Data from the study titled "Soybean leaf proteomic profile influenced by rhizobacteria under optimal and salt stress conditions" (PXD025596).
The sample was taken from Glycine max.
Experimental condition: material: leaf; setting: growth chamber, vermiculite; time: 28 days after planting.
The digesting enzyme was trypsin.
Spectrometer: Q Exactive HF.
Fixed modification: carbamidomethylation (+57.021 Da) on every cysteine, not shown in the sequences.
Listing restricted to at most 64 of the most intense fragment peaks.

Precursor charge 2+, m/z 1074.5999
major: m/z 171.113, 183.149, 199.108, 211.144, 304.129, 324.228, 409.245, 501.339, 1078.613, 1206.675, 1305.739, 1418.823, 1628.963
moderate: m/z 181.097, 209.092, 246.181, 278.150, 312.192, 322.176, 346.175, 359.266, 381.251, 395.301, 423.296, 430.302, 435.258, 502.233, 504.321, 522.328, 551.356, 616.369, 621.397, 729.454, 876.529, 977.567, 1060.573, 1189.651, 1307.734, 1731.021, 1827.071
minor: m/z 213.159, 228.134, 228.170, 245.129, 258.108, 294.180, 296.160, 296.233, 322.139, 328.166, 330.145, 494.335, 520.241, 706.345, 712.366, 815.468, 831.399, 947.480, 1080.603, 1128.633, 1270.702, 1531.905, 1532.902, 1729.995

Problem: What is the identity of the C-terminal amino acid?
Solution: Lysine, symbol K.

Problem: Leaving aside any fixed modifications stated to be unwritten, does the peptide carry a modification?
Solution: No, nothing to report.

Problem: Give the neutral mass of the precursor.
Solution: 2147.185 Da, from (m/z − 1.00728) × 2.

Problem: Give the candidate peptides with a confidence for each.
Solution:
1. SSFPTPLIVQTTFLDAALVK (99%)

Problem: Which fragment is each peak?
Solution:
171.113,internal PT-CO
181.097,internal PT-H2O
183.149,internal PL-CO
199.108,internal PT
211.144,internal PL
213.159,internal IV
228.134,internal VQ
228.170,y2-H2O
245.129,internal FP
246.181,y2
258.108,internal DAA
278.150,internal PTP-H2O
294.180,internal TPL-H2O
296.160,internal PTP
304.129,b3-H2O
312.192,internal TPL
322.139,b3
324.228,internal PLI
328.166,internal FPT-H2O
346.175,internal FPT
359.266,y3
409.245,internal PTPL
423.296,internal PLIV
430.302,y4
501.339,y5
502.233,b5-H2O
520.241,b5
522.328,internal PTPLI
551.356,internal PLIVQ
616.369,y6
621.397,internal PTPLIV
712.366,b7-H2O
729.454,y7
977.567,y9
1078.613,y10
1189.651,y11-NH3
1206.675,y11
1305.739,y12
1418.823,y13
1531.905,y14
1532.902,y14 isotope
1628.963,y15
1729.995,y16
1827.071,y17